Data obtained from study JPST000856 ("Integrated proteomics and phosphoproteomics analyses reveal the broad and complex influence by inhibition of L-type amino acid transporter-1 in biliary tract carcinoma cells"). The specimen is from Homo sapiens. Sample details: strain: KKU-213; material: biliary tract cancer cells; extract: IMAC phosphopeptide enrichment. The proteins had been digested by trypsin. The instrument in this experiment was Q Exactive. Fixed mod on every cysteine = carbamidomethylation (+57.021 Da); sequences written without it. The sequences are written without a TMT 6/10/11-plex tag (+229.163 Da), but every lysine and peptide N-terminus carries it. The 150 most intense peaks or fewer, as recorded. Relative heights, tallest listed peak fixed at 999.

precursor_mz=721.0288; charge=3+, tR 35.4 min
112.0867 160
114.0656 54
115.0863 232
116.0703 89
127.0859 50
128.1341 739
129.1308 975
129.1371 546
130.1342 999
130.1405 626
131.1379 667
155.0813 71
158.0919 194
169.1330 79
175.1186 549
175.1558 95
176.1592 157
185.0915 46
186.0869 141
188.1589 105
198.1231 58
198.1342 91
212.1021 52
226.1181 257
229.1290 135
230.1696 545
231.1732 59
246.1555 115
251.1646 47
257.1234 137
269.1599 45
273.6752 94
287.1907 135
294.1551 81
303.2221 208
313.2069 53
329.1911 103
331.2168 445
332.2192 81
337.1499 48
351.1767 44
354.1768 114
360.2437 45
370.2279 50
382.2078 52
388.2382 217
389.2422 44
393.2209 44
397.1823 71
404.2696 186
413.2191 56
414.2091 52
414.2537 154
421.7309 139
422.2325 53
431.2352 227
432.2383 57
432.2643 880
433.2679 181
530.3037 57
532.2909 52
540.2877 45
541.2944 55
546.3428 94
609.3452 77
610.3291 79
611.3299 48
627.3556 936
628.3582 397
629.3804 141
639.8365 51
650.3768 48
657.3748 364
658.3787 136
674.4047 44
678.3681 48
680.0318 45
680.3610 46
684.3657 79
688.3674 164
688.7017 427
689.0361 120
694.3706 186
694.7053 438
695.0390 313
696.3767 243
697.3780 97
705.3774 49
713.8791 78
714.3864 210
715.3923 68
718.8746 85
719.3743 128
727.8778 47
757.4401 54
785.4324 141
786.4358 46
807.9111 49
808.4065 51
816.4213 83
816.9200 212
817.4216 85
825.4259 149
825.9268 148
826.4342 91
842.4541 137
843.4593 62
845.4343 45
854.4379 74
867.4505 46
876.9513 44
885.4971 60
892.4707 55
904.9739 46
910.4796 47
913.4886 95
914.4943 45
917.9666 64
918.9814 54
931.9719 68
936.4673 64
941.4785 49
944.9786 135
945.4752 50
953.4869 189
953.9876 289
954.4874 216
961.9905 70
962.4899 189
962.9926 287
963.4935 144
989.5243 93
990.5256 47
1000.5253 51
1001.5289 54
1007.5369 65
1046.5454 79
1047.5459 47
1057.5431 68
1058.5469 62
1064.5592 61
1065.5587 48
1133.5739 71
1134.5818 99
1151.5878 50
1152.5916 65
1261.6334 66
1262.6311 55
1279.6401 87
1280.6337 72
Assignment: TTPQQGASGPGRS(+79.97)PVGQAR (confidence 50%); TTPQQGAS(+79.97)GPGRSPVGQAR (confidence 45%)
The doubt is over which residue is modified.
Species: Homo sapiens
Neutral mass: 2160.065 Da
Peak assignments for the first candidate:
112.09 → imm. R-NH3
127.09 → GP-CO internal
128.13 → tag reporter
129.13 → tag reporter
129.14 → tag reporter
130.13 → tag reporter
130.14 → tag reporter
131.14 → tag reporter
155.08 → GP internal
158.09 → y1-NH3
175.12 → y1
186.09 → QG internal
198.12 → PQ-CO internal
212.10 → GPG internal
226.12 → PQ internal
229.13 → y2-NH3
230.17 → intact tag
231.17 → intact tag iso1
246.16 → y2
257.12 → QQ internal
303.22 → a1
331.22 → b1
332.22 → b1 iso1
354.18 → PQQ internal
382.21 → PVGQ internal
404.27 → a2
414.21 → y4-NH3
414.25 → b2-H2O
431.24 → y4
432.24 → y4 iso1
432.26 → b2
433.27 → b2 iso1
530.30 → y5
532.29 → y11-H3PO4(2+)
610.33 → y6-NH3
611.33 → y6-NH3 iso1
627.36 → y6
628.36 → y6 iso1
629.38 → a4
639.84 → y14-H3PO4(2+)
657.37 → b4
658.38 → b4 iso1
684.37 → b12(2+)
688.37 → prec-H3PO4(3+)
696.38 → y7-H3PO4
697.38 → y7-H3PO4 iso1
718.87 → b13-H3PO4(2+)
719.37 → b13-H3PO4(2+) iso1
757.44 → a5
785.43 → b5
786.44 → b5 iso1
816.42 → y17-H3PO4(2+)
825.43 → b6-NH3
826.43 → b6-NH3 iso1
842.45 → b6
843.46 → b6 iso1
885.50 → a7
913.49 → b7
914.49 → b7 iso1
1000.53 → b8
1001.53 → b8 iso1
1057.54 → b9
1058.55 → b9 iso1